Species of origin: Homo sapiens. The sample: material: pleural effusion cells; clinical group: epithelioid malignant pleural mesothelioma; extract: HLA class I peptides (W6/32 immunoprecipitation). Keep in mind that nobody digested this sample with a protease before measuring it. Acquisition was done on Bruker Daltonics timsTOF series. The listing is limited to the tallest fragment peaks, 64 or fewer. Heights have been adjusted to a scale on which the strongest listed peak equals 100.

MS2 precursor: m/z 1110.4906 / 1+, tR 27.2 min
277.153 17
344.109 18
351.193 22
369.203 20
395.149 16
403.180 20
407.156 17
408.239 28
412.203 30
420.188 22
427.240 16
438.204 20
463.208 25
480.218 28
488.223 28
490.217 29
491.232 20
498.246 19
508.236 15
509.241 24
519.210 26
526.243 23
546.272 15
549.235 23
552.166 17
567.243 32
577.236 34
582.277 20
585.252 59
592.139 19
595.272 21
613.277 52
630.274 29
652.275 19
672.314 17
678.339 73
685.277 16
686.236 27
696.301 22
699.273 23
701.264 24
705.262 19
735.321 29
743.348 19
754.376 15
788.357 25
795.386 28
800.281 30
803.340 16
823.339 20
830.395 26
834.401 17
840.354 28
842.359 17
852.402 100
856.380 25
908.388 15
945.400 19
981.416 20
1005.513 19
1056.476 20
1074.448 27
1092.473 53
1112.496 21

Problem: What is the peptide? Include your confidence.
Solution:
- EEGPLSTGSSF	firm, 99%

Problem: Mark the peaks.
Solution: 480.218 y5-H2O; 498.246 a5; 508.236 b5-H2O; 526.243 b5; 567.243 y6-H2O; 585.252 y6; 595.272 b6-H2O; 613.277 b6; 696.301 b7-H2O; 795.386 y8; 834.401 y9-H2O; 840.354 b9-H2O; 852.402 y9; 945.400 b10; 981.416 y10; 1092.473 prec-H2O

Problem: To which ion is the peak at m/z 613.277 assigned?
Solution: Peak m/z 613.277 -> b6: the first 6 residues (EEGPLS), charge 1+.

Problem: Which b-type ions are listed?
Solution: b5, b6 and b10.

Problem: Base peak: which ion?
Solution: That peak, m/z 852.402, is y9: the last 9 residues (GPLSTGSSF), charge 1+.

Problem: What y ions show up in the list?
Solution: y6, y8, y9 and y10.